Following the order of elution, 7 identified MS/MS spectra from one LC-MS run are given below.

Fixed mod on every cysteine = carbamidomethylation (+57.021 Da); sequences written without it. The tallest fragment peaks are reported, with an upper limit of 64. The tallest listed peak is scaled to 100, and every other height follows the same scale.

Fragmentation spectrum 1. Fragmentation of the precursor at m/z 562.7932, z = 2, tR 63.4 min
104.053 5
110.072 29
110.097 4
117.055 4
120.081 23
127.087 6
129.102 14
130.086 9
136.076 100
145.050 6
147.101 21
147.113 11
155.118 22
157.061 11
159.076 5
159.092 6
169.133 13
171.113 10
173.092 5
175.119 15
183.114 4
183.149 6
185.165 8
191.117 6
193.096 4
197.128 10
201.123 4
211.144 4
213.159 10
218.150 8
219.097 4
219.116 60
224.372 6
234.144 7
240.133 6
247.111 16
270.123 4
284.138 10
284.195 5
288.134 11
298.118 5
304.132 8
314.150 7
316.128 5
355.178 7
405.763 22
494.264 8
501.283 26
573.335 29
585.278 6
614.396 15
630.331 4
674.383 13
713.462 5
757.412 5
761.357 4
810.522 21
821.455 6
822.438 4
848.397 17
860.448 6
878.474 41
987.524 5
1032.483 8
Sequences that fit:
1. M[Oxidation]VGFTPLTSR: confident, 99%
Modifications: oxidation on M1; Elemental formula: C49H81N13O15S; Matched intensity: 29%; Termini: one end was not made by the enzyme; Stretches of unproven order: M1-V2, P6-S9
Fragment annotation: 219.116 a2 | 878.474 y8 | 573.335 y5 | 120.081 immonium F | 247.111 b2 | 175.119 y1 | 674.383 y6 | 304.132 b3 | 821.455 y7 | 240.133 b3-CH4SO | 104.053 immonium M | 183.114 b2-CH4SO

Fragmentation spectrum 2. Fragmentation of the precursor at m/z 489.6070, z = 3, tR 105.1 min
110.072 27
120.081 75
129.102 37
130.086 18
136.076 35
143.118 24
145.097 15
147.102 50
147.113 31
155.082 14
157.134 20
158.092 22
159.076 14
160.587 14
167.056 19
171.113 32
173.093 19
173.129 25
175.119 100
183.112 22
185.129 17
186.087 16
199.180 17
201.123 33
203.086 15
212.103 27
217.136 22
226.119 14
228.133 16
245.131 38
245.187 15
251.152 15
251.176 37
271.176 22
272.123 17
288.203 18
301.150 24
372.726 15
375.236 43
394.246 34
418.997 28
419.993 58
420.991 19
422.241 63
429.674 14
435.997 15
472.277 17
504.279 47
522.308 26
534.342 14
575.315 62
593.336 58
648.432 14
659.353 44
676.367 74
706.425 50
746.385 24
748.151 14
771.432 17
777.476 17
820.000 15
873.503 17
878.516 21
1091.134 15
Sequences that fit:
1. PPNIPGTLTAESLR via the M+1 peak: confident, 99%
Modifications: none; Elemental formula: C64H108N18O21; Matched intensity: 30%; Stretches of unproven order: P1-I4, P5-L8
Fragment annotation: 175.119 y1 | 676.367 y6 | 422.241 b4 | 575.315 y5 | 504.279 y4 | 659.353 b7-H2O | 375.236 y3 | 394.246 a4 | 271.176 y2-NH3 | 158.092 y1-NH3 | 288.203 y2 | 771.432 y7-H2O

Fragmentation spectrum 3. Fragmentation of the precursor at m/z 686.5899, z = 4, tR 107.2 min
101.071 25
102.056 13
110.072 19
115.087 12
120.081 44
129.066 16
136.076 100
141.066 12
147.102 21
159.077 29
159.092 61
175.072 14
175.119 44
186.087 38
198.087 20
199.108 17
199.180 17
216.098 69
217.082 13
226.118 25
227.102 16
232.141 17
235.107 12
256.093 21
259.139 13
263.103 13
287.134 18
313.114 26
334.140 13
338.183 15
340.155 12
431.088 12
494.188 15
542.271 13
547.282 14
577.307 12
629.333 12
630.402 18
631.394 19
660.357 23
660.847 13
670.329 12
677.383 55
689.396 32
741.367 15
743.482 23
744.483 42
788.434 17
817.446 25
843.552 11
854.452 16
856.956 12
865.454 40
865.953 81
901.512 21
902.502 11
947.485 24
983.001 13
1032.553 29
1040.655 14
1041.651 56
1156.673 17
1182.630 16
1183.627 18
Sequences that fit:
1. TGGAAGTDFAYPELAHSQILAQHTER via the M+2 peak: probable, 85%
Modifications: none; Elemental formula: C119H181N35O40; Matched intensity: 44%; Stretches of unproven order: T1-G2, A5-Y11, P12-H16, S17-I19, H23-E25
Fragment annotation: 136.076 immonium Y | 865.953 y15^2+ isotope | 216.098 b3 | 120.081 immonium F | 175.119 y1 | 865.454 y15^2+ | 186.087 internal-GGA | 159.077 b2 | 101.071 immonium Q | 198.087 b3-H2O | 110.072 immonium H | 1183.627 y10 isotope | 287.134 b4 | 854.452 y7 | 1182.630 y10 | 741.367 y6 | 259.139 a4 | 102.056 immonium E | 334.140 internal-DFA | 542.271 y4 | 141.066 b2-H2O | 577.307 y15^3+ | 670.329 y5

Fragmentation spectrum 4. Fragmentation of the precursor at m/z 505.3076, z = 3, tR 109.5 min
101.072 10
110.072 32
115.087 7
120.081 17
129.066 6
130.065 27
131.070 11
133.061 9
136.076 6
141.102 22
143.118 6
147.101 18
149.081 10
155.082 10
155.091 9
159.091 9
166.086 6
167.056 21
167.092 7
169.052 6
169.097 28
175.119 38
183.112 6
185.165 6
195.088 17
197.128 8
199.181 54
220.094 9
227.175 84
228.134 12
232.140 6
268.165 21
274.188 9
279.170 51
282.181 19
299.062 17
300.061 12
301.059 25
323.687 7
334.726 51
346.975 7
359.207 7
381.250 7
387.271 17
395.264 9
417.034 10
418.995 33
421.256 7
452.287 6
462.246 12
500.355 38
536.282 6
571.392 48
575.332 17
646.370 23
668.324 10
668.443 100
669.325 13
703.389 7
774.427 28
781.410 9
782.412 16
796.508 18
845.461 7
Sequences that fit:
1. GHPGLLAAGAPALLVR via the M+1 peak: confident, 99%
Modifications: none; Elemental formula: C69H117N21O17; Matched intensity: 64%; Stretches of unproven order: G1-H2, P3-L5
Fragment annotation: 668.443 y6 | 227.175 internal-LL | 199.181 internal-LL-CO | 334.726 y6^2+ | 571.392 y5 | 500.355 y4 | 175.119 y1 | 110.072 immonium H | 169.097 internal-AP | 774.427 b9 | 646.370 b7 | 141.102 internal-AP-CO | 268.165 internal-PGL | 282.181 internal-PAL | 796.508 y8 | 575.332 b6 | 195.088 b2 | 387.271 y3 | 462.246 b5 | 101.072 internal-AG-CO | 155.082 internal-PG | 395.264 internal-PALL | 274.188 y2 | 167.092 a2 | 845.461 b10 | 323.687 b7^2+ | 381.250 internal-PGLL | 359.207 b8^2+ | 452.287 internal-PGLLA | 129.066 internal-AG

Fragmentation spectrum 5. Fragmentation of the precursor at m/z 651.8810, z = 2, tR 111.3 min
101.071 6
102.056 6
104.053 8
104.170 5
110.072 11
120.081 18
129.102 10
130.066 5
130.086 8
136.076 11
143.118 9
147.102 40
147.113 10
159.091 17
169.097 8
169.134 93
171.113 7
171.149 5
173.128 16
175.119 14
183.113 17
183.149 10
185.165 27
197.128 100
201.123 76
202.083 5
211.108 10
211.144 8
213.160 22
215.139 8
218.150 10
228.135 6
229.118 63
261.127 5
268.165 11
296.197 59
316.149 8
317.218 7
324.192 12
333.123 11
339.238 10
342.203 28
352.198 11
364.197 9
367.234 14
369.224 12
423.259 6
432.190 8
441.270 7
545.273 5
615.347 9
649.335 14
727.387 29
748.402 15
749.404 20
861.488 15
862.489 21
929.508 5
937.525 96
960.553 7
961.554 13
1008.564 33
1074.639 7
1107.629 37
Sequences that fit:
1. EVIVLVSNMVAK via the M+1 peak: confident, 99%
Modifications: none; Elemental formula: C58H104N14O17S; Matched intensity: 32%; Stretches of unproven order: E1-V2, S7-M9
Fragment annotation: 201.123 a2 | 229.118 b2 | 342.203 b3 | 862.489 y8 isotope | 749.404 y7 isotope | 861.488 y8 | 748.402 y7 | 649.335 y6 | 961.554 y9 isotope | 324.192 b3-H2O | 333.123 internal-SNM | 211.108 b2-H2O | 218.150 y2 | 147.113 y1 | 129.102 y1-H2O | 104.053 immonium M | 432.190 internal-VSNM | 130.086 y1-NH3 | 317.218 y3 | 960.553 y9 | 441.270 b4 | 423.259 b4-H2O | 102.056 a1 | 545.273 y5-NH3

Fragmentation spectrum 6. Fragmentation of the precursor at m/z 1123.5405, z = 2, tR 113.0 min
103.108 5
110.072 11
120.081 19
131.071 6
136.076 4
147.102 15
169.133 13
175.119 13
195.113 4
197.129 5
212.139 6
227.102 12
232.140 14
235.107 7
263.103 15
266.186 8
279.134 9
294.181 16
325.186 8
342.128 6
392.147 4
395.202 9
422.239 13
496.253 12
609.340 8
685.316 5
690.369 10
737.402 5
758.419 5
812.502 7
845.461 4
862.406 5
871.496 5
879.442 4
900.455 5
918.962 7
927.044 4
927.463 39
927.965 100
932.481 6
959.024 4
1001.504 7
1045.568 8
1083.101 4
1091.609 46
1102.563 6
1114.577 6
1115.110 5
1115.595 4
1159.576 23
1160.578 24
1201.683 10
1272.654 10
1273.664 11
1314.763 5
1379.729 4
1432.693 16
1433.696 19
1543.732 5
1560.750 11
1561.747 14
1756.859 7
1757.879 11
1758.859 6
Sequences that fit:
1. FDEPPVQCLGTTYQLTYGR via the M+1 peak: confident, 99%
Modifications: only the fixed ones; Elemental formula: C100H149N25O32S; Matched intensity: 64%; Stretches of unproven order: F1-D2, P5-V6
Fragment annotation: 927.965 y16^2+ isotope | 927.463 y16^2+ | 1160.578 y10 isotope | 1159.576 y10 | 1433.696 y12 isotope | 120.081 immonium F | 294.181 internal-PPV | 1432.693 y12 | 263.103 b2 | 1561.747 y13 isotope | 232.140 y2 | 422.239 internal-PPVQ | 175.119 y1 | 496.253 y4 | 1560.750 y13 | 1273.664 y11 isotope | 1272.654 y11 | 395.202 y3 | 609.340 y5 | 325.186 internal-PVQ | 918.962 y16-NH3^2+ | 1001.504 y8 | 1756.859 y15 | 235.107 a2 | 342.128 internal-DEP | 1102.563 y9 | 900.455 y7 | 685.316 b6 | 737.402 y6 | 1543.732 y13-NH3 | 136.076 immonium Y | 392.147 b3

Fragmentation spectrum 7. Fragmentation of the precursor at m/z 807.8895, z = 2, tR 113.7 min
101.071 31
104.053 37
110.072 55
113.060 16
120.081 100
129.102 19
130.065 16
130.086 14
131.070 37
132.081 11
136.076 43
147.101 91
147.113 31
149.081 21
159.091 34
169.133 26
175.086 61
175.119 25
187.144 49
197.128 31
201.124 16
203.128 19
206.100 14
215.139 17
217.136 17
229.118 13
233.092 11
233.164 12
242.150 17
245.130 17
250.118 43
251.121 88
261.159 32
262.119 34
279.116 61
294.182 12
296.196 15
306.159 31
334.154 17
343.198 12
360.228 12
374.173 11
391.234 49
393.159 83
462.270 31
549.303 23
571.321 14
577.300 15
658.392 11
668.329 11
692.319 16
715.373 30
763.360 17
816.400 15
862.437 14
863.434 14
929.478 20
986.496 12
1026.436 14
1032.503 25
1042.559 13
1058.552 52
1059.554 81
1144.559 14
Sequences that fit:
1. MFNYPVVADDAPFK via the M+1 peak: confident, 99%
Modifications: none; Elemental formula: C76H108N16O21S; Matched intensity: 44%; Stretches of unproven order: M1-F2, P5-V6
Fragment annotation: 120.081 immonium F | 251.121 a2 | 393.159 b3 | 1059.554 y10 isotope | 279.116 b2 | 1058.552 y10 | 391.234 y3 | 136.076 immonium Y | 104.053 immonium M | 462.270 y4 | 147.113 y1 | 129.102 y1-H2O | 763.360 y7 | 692.319 y6 | 296.196 internal-PVV | 577.300 y5 | 863.434 y8 isotope | 130.086 y1-NH3 | 862.437 y8 | 294.182 y2 | 668.329 y12^2+

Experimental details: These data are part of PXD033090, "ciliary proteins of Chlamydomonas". Sample source (organism): Chlamydomonas reinhardtii. Sample conditions: strain: 21gr (CC-1690, mt+); genotype: wild type; material: cilia. Digestion: trypsin. The spectra come from Q Exactive HF, and fragmentation was by HCD.